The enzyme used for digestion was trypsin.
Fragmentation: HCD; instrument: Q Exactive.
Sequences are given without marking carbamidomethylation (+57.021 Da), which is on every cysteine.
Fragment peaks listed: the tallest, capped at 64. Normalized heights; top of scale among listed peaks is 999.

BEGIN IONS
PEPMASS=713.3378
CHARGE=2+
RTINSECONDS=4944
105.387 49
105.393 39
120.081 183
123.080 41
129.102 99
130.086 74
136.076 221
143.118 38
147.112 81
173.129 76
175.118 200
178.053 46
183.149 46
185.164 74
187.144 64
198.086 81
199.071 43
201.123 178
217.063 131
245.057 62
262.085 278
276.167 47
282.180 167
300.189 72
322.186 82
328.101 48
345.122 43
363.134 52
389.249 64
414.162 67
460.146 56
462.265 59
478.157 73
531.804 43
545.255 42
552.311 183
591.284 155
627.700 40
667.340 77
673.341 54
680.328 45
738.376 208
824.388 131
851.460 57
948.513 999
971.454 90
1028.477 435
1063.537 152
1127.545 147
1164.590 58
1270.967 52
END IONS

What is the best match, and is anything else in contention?
M(ox)NTDPIADYLTR
Estimated confidence: confident

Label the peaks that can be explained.
948.513 y8 | 262.085 b2 | 136.076 imm(Y) | 738.376 y6 | 175.118 y1 | 552.311 y4 | 282.180 PIA internal | 1063.537 y9 | 198.086 b2-64 | 667.340 y5 | 478.157 b4 | 414.162 b4-64 | 389.249 y3 | 245.057 b2-17 | 1164.590 y10 | 851.460 y7 | 460.146 b4-18 | 363.134 b3 | 276.167 y2 | 345.122 b3-18